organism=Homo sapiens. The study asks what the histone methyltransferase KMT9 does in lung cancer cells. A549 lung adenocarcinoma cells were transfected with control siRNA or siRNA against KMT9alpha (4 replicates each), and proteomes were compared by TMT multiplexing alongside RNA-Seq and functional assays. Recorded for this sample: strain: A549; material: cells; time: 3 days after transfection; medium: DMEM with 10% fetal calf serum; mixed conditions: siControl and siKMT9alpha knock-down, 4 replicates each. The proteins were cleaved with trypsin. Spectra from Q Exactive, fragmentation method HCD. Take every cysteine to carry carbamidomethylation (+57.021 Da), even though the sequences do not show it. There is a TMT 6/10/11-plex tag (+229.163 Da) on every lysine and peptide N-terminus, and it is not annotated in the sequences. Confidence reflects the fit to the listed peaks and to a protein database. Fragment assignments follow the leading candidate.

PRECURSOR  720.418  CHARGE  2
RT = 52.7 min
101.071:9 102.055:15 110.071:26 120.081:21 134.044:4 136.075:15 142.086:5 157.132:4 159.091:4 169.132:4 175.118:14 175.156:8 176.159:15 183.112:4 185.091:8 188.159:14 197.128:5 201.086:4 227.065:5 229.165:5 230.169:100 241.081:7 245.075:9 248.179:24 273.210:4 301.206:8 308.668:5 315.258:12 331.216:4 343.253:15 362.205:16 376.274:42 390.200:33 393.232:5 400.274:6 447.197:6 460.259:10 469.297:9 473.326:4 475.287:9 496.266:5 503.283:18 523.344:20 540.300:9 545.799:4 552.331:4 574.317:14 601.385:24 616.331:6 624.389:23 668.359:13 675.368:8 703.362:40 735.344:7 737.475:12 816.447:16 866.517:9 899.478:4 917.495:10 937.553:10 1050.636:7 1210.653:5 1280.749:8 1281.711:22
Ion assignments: y1 +K at 376.274, y2 +F at 523.344, y3 +T at 624.389, y4 +I at 737.475, y5 +E at 866.517, y6 +A at 937.553, y7 +L at 1050.636, b1 +C at 390.200, b2 +L at 503.283, b3 +A at 574.317, b4 +E at 703.362, b5 +I at 816.447, b6 +T at 917.495, b6-H2O at 899.478, a1 at 362.205, a2 at 475.287, a4 at 675.368, immonium E at 102.055, immonium F at 120.081, whole tag at 230.169
Suggested sequence: CLAEITFK
How sure: 0.99
Alternatives: none
PTMs: only the fixed ones
Molecular formula: C60[13C]8H112N12[15N]2O17S
Calculated mass: 1438.8260 Da
Intensity explained: 52%
Protein match: Splicing factor YJU2 (YJU2, Q9BW85)
Species: Homo sapiens
Residues the ladder does not order: none